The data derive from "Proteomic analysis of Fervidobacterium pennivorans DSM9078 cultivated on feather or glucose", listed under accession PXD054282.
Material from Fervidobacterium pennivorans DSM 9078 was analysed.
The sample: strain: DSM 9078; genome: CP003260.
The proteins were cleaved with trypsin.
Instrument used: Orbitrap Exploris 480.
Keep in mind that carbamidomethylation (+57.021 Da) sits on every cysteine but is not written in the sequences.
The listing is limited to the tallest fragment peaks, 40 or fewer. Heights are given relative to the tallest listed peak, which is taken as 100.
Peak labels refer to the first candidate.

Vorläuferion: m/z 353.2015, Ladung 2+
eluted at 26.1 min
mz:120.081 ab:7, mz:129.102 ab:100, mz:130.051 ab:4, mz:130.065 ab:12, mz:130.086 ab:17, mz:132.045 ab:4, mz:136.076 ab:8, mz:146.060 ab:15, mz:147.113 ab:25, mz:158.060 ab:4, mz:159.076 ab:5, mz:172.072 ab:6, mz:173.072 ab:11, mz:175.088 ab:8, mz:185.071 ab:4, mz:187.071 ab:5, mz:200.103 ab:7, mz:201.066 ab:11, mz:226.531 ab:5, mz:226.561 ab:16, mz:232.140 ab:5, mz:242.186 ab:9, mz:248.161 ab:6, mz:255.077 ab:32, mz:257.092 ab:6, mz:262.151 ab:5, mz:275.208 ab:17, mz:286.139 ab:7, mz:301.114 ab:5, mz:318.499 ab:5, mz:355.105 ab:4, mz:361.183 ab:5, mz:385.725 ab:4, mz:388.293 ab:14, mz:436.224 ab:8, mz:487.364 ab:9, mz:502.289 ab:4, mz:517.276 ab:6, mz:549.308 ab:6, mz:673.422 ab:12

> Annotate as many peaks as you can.
147.113 = y1+ +K | 248.161 = y2+ +T | 436.224 = y4+ +GM | 549.308 = y5+ +I | 130.086 = y1-NH3+ | 361.183 = y3-H2O+ | 129.102 = a2+ | 242.186 = a3+

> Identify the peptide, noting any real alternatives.
GVIGMTK
P(correct): 0.95

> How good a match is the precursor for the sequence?
The computed m/z is 353.2018; the error is therefore -0.9 ppm.

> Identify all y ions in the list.
y1, y2, y4 and y5.

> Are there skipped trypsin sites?
No missed cleavages.

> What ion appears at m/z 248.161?
For m/z 248.161, the assignment is y2+: the last 2 residues (TK), charge 1+.